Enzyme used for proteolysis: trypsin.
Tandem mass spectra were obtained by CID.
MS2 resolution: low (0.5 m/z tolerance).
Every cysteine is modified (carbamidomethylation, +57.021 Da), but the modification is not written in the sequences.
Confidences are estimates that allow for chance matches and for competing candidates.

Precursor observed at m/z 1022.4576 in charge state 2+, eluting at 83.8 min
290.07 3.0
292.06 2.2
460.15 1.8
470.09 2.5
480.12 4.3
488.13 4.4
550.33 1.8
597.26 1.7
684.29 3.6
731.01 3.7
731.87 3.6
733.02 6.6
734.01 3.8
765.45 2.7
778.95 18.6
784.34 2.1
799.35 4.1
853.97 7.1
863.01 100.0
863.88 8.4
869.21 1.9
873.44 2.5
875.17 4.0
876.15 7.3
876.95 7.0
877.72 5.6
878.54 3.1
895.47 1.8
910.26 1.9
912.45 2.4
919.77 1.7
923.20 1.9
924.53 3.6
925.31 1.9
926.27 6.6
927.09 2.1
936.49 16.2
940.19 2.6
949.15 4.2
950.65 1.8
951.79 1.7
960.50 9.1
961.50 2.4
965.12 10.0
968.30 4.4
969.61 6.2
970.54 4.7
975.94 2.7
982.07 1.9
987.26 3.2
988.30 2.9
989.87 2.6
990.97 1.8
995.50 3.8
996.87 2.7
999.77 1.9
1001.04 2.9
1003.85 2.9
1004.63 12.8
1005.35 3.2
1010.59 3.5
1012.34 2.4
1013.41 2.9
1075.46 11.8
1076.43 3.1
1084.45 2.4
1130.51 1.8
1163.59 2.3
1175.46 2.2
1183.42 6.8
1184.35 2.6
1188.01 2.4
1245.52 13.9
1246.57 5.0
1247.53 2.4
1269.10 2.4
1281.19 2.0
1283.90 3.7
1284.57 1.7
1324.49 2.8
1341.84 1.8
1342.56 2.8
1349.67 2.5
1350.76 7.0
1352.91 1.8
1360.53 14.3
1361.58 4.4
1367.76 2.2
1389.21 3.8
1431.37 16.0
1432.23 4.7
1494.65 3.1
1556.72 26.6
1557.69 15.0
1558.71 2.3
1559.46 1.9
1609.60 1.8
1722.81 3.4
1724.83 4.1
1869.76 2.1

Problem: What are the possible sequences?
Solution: DGFPAPVDGLDSCYDIFR
Assignment confidence: 99%
Runners-up: none close

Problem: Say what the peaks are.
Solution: 550.33 [y4] | 873.44 [y6] | 960.50 [y7] | 1075.46 [y8] | 1245.52 [y10] | 1360.53 [y11] | 1556.72 [y13] | 778.95 [y13++] | 1724.83 [y15] | 863.01 [y15++] | 936.49 [y16++] | 965.12 [y17++] | 488.13 [b5] | 684.29 [b7] | 799.35 [b8] | 969.61 [b10] | 1084.45 [b11] | 1494.65 [b14] | 1722.81 [b16] | 1869.76 [b17] | 1342.56 [y11-H2O] | 470.09 [b5-H2O] | 292.06 [a3] | 961.50 [y7 M+1] | 970.54 [b10 M+1] | 1076.43 [y8 M+1] | 1246.57 [y10 M+1] | 1361.58 [y11 M+1] | 1557.69 [y13 M+1]

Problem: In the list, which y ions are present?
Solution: y4, y6, y7, y8, y10, y11, y13, y15, y16 and y17.

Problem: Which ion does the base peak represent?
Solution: Ion: y15++. m/z: 863.01. Corresponds to the last 15 residues (PAPVDGLDSCYDIFR), charge 2+.

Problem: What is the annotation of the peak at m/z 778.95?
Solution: Identity of m/z 778.95: y13++ - the last 13 residues (PVDGLDSCYDIFR), charge 2+.